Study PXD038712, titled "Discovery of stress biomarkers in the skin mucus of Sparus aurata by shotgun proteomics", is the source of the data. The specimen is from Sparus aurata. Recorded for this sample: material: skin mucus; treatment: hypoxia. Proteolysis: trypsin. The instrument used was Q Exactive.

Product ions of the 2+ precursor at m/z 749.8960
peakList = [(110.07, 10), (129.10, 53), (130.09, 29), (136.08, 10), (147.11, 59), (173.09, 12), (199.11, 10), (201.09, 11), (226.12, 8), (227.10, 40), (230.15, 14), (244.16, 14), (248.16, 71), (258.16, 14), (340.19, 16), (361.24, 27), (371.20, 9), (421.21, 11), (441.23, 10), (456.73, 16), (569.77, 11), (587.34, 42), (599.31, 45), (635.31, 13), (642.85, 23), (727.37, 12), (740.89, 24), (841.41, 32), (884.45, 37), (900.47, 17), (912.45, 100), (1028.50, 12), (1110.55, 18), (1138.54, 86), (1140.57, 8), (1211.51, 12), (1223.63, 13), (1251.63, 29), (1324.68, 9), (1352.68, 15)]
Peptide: VDRLDGANAPELTK
Reliability: almost certain, 99%
PTMs: none | Elemental formula: C63H107N19O23 | Monoisotopic mass: 1497.7787 Da | Error: -0.8 ppm | Backbone bonds with an ion: 9 of 13 | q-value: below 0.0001 | Protein's organism: Sparus aurata | Precursor neutral mass: 1497.777 Da
Marked peaks:
147.11	y1
248.16	y2
361.24	y3
587.34	y5
900.47	y9
642.85	y12^2+
371.20	b3
599.31	b5
727.37	b7
841.41	b8
421.21	b8^2+
912.45	b9
456.73	b9^2+
1138.54	b11
569.77	b11^2+
1251.63	b12
1352.68	b13
129.10	y1-H2O
130.09	y1-NH3
230.15	y2-H2O
884.45	a9
1110.55	a11
1223.63	a12
1324.68	a13
740.89	p-H2O^2+
199.11	internal PE-CO
227.10	internal PE
340.19	internal PEL
441.23	internal PELT